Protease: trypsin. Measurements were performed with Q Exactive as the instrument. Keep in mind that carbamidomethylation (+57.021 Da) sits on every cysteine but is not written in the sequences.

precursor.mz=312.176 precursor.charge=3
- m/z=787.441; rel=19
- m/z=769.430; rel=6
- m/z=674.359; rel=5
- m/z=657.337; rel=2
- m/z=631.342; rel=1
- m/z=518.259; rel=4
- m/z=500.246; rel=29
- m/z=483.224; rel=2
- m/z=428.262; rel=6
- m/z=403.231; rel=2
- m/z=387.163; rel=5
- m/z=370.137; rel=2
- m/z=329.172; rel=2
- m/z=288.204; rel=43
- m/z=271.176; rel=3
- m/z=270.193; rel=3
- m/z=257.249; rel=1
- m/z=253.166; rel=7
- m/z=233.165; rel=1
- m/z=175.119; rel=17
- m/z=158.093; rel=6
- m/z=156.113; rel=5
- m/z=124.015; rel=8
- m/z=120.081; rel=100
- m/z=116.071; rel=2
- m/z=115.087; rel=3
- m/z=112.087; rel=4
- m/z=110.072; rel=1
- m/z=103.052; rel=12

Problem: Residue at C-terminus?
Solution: That is arginine (R).

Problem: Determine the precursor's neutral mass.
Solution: 933.506 Da, the result of (m/z minus 1.00728) times 3.

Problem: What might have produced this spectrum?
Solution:
* FLRDDLR (0.99)

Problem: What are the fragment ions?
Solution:
- 112.087: R-NH3 immonium
- 120.081: F immonium
- 158.093: y1-NH3+
- 175.119: y1+
- 233.165: a2+
- 270.193: y2-H2O+
- 271.176: y2-NH3+
- 288.204: y2+
- 329.172: y5-NH3++
- 387.163: int RDD
- 403.231: y3+
- 500.246: y4-H2O+
- 518.259: y4+
- 657.337: y5-NH3+
- 674.359: y5+
- 769.430: y6-H2O+
- 787.441: y6+

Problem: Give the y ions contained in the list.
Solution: y1, y2, y3, y4, y5 and y6.